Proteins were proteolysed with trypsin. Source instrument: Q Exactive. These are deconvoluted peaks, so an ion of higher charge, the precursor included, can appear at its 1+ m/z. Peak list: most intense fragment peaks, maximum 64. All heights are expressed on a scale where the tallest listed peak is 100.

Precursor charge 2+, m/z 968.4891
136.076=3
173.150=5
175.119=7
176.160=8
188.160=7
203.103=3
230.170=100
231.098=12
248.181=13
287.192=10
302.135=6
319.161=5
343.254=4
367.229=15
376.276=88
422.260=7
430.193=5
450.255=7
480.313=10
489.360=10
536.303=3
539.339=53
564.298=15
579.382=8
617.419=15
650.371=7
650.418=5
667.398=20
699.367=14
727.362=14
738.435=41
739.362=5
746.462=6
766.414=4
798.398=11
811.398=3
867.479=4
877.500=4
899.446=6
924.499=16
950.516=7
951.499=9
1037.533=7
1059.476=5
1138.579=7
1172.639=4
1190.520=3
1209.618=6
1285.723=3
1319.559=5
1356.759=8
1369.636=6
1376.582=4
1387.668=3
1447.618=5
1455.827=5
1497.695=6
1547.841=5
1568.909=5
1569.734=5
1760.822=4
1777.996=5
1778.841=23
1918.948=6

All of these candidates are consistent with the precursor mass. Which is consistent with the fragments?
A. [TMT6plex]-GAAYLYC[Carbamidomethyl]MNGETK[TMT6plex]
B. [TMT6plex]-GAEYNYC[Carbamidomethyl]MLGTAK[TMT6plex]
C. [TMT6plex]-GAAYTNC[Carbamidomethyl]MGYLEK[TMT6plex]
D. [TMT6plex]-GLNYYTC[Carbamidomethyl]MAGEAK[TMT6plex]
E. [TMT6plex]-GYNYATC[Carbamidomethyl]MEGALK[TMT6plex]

Answer: E
b and y ions with a match: 2 for A, 2 for B, 2 for C, 2 for D and 19 for E.

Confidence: 99%
Interpreted peaks:
cleaved tag: 230.170
y1: 376.276
b3: 564.298
y4: 617.419
b4: 727.362
a4: 699.367
b5: 798.398
y2: 489.360
b1: 287.192
y8: 1138.579
a2: 422.260
b2: 450.255
y7: 1037.533
b6: 899.446
y9: 1209.618
y5: 746.462
b11: 1447.618
b7: 1059.476
b9: 1319.559
b10: 1376.582
y6: 877.500
b8: 1190.520
a3: 536.303
imm Y: 136.076